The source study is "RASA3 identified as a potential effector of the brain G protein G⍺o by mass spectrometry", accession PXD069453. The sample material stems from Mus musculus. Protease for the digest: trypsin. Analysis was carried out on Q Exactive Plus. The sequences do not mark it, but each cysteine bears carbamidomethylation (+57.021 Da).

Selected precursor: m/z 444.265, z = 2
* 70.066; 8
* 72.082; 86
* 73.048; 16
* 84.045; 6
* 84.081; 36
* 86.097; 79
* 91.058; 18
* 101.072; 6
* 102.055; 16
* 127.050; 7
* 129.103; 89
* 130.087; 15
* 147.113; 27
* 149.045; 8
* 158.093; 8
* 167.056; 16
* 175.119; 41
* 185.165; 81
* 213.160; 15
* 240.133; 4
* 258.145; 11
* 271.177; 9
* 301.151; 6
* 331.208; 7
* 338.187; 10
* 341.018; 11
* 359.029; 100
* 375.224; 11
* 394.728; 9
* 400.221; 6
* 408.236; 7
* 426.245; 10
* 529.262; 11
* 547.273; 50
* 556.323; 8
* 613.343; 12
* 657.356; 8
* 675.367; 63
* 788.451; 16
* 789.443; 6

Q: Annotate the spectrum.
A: 147.113 y1, 375.224 y3, 547.273 y5, 675.367 y6, 338.187 y6^2+, 788.451 y7, 394.728 y7^2+, 213.160 b2, 129.103 y1-18, 130.087 y1-17, 258.145 y2-18, 529.262 y5-18, 657.356 y6-18, 185.165 a2, 301.151 internal-KGD, 400.221 internal-KGDV, 72.082 V immonium, 84.045 E-18 immonium, 84.081 K-17 immonium, 86.097 L/I immonium, 102.055 E immonium

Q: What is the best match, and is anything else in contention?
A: VLKGDVEK
Est. probability: 99%